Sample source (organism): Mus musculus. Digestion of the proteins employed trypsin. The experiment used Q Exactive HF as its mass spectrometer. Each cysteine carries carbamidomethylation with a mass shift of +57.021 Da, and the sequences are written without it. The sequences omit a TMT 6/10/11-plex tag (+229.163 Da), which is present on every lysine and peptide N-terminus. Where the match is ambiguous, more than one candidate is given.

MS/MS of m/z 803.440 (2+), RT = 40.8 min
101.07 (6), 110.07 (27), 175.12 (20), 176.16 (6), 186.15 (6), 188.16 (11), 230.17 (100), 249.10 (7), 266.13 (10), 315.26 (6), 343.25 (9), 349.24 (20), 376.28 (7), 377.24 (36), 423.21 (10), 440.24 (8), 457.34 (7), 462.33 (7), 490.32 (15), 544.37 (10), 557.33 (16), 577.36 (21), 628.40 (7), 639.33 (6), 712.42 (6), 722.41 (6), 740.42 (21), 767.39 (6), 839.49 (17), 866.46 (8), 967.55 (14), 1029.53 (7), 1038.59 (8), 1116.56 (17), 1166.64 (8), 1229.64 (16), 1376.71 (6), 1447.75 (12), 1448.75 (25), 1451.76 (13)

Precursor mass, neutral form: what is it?
1604.865 Da, which is the difference m/z − 1.00728 multiplied by 2.

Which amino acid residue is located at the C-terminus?
R, that is, arginine.

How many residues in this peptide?
Peptide length = 11 residues.

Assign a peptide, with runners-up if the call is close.
FLSYVQAQHQR (0.99)

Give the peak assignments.
  101.07 imm(Q)
  110.07 imm(H)
  175.12 y1
  230.17 whole tag
  266.13 int. QH
  349.24 a1
  377.24 b1
  423.21 y3-17
  440.24 y3
  462.33 a2
  490.32 b2
  577.36 b3
  639.33 y5
  712.42 a4
  722.41 b4-18
  740.42 b4
  767.39 y6
  839.49 b5
  866.46 y7
  967.55 b6
  1029.53 y8
  1038.59 b7
  1116.56 y9
  1166.64 b8
  1229.64 y10